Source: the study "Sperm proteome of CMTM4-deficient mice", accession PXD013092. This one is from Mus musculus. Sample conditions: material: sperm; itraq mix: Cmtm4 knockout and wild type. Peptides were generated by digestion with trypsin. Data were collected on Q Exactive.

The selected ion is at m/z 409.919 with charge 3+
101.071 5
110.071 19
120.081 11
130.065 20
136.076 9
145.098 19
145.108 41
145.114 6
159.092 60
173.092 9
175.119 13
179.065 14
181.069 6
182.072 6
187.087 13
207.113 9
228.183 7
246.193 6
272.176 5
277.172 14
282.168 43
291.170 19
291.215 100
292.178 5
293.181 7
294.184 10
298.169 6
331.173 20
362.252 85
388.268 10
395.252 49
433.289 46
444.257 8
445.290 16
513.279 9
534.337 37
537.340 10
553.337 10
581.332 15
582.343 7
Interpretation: [iTRAQ4plex]-HIWITAAK[iTRAQ4plex]
Conf.: 0.99
Other candidates: nothing close
Modifications: an iTRAQ 4-plex tag on the N-terminus and an iTRAQ 4-plex tag on K8
Monoisotopic mass: 1226.7379 Da
Explained intensity: 69%
Bond coverage: 7 of 7
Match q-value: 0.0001
Protein match: Pre-mRNA-processing factor 6 (Prpf6, Q91YR7)
Organism: Mus musculus
Measured neutral mass: 1226.735 Da
Assigned peaks:
110.071 Imm-H
145.098 int TA-CO
145.108 tag ion
159.092 Imm-W
173.092 int TA
282.168 b1
291.170 b3 2+
291.215 y1
362.252 y2
395.252 b2
433.289 y3
534.337 y4
553.337 a3
581.332 b3